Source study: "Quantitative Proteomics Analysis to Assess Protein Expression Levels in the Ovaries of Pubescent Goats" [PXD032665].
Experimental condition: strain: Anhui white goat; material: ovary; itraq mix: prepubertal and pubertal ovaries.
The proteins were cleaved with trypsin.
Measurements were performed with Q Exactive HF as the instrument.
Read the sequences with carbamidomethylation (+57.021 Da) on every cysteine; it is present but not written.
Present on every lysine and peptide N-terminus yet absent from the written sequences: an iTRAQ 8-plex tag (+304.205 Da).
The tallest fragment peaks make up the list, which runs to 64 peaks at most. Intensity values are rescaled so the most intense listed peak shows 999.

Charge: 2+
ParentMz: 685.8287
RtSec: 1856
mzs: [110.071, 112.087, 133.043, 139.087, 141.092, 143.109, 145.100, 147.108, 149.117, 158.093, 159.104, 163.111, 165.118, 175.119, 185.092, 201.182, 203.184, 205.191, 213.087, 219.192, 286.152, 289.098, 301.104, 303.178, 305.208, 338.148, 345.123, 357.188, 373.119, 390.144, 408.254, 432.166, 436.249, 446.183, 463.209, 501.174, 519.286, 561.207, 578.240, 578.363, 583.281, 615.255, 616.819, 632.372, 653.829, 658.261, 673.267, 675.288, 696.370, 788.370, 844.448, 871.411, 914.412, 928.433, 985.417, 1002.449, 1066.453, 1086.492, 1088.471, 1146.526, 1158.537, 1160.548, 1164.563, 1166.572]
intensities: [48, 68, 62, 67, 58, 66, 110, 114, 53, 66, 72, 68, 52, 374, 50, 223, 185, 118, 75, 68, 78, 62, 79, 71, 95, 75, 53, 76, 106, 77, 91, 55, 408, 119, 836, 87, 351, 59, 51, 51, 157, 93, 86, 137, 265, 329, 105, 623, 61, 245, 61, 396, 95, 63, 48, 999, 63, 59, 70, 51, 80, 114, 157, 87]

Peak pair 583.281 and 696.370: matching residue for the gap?
The step is 113.089; leucine or isoleucine (L/I) has residue mass 113.084 and matches it.

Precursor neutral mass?
1369.643 Da. Working: subtract the proton mass 1.00728 from the m/z, then multiply by 2.

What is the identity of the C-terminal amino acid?
R (arginine).

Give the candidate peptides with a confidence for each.
1. MM(ox)IPDCQR [0.95]

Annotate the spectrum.
112.087,Imm-R-NH3
133.043,Imm-C(cam)
158.093,y1-NH3+
175.119,y1+
286.152,y2-NH3+
303.178,y2+
338.148,y5++
373.119,PDC internal
408.254,a1+
436.249,b1+
446.183,y3-NH3+
463.209,y3+
501.174,PDCQ internal
519.286,b2-CH4SO+
561.207,y4-NH3+
578.240,y4+
583.281,b2+
632.372,b3-CH4SO+
653.829,precursor-CH4SO++
658.261,y5-NH3+
675.288,y5+
696.370,b3+
788.370,y6+
844.448,b5-CH4SO+
871.411,y7-CH4SO+

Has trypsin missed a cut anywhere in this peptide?
There are none.

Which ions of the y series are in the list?
y1, y2, y3, y4, y5 and y6.

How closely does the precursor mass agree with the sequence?
Theoretical m/z = 685.8302, thus error = -2.2 ppm.